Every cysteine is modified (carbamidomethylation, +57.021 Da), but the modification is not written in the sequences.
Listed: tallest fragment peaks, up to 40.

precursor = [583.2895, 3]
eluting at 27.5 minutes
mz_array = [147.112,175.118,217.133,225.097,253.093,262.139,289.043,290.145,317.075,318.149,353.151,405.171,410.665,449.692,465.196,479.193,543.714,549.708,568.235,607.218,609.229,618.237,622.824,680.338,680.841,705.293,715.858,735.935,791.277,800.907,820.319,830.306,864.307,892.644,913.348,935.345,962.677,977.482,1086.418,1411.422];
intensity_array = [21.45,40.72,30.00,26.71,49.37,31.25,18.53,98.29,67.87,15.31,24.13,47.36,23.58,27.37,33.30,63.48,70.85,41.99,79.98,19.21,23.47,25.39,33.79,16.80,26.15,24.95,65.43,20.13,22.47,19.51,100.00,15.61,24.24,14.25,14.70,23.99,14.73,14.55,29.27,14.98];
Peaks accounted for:
y1	175.118
b3	318.149
y10++	622.824
y11++	680.338
y11++ isotope	680.841
y12++	715.858
y14++	800.907
First choice: M(+15.99)GLADEVATYHRVNR
Confidence in the match: 90%
Not ruled out: none
PTMs: oxidation on M1 | Elemental formula: C73H118N24O24S | Precursor mass error: -0.3 ppm | Bonds covered: 5 of 14 | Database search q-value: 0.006 | Protein match: Geranylgeranyl reductase (MSMEI_0998, I7G7T9) | Location: 59-73 | Protein's organism: Mycolicibacterium smegmatis | Measured neutral mass: 1746.847 Da | Order not fixed by the main ion series: G2-L3, E6-N14
Looks chimeric with: NRDDGFDHEPFDDDHYDDHYDDR (5+), giving y2 290.145, y3 405.171, y4 568.235, b6 705.293, b7 820.319, y7 935.345, b9 1086.418

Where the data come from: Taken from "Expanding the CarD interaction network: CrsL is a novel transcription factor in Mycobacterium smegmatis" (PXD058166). Sample source (organism): Mycolicibacterium smegmatis. Recorded for this sample: material: cells; genotype: ApeB-FLAG; treatment: anhydrotetracycline induction; dose: 10 ng/mL anhydrotetracycline; time: stationary phase (24 h); medium: Middlebrook 7H9 with 0.2% glycerol and 0.05% Tween 80; extract: anti-FLAG immunoprecipitation eluate. Proteolytic enzyme: trypsin. Spectra were acquired by HCD fragmentation; the instrument was Orbitrap Fusion Lumos.